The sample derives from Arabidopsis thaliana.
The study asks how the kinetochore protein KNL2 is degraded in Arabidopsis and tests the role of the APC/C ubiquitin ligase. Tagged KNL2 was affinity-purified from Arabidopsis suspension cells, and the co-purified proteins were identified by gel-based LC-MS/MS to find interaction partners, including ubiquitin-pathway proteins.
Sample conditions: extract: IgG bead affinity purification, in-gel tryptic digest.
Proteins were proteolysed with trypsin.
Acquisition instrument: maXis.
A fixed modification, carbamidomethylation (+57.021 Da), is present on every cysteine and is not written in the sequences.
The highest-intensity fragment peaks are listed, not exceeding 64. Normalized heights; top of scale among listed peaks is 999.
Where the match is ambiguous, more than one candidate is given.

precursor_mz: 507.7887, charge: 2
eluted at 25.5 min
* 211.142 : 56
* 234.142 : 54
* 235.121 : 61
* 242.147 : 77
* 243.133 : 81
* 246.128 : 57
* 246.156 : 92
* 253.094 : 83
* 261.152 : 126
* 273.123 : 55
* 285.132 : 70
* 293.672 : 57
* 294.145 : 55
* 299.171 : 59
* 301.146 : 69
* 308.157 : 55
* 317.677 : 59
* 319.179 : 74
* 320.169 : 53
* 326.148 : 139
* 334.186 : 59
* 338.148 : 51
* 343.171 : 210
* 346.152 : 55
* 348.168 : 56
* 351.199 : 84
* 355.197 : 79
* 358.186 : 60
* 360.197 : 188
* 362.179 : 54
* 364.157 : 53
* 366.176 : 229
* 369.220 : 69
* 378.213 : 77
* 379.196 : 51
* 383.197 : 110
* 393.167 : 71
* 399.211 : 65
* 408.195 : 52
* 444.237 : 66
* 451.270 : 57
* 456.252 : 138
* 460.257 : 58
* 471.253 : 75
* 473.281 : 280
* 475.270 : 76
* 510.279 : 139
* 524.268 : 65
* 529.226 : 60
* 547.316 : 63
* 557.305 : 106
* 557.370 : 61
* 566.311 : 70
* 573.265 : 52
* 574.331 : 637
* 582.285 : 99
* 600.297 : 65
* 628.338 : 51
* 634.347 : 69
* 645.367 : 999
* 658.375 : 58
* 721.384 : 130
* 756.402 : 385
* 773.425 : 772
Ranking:
1. AGIQATLNAR - 0.99
Modified residues: none | Formula: C42H75N15O14 | Monoisotopic mass: 1013.5618 Da | Mass error: +1.0 ppm | Matched intensity: 53% | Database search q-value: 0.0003 | Neutral mass: 1013.563 Da | Stretches of unproven order: A1-I3, A9-R10
Interpreted peaks: 246.156 is y2 +AR, 360.197 is y3 +N, 473.281 is y4 +L, 574.331 is y5 +T, 645.367 is y6 +A, 773.425 is y7 +Q, 242.147 is b3 +AGI, 343.171 is y3-NH3, 456.252 is y4-NH3, 557.305 is y5-NH3, 628.338 is y6-NH3, 756.402 is y7-NH3, 378.213 is y7-H2O²⁺, 299.171 is int. GIQ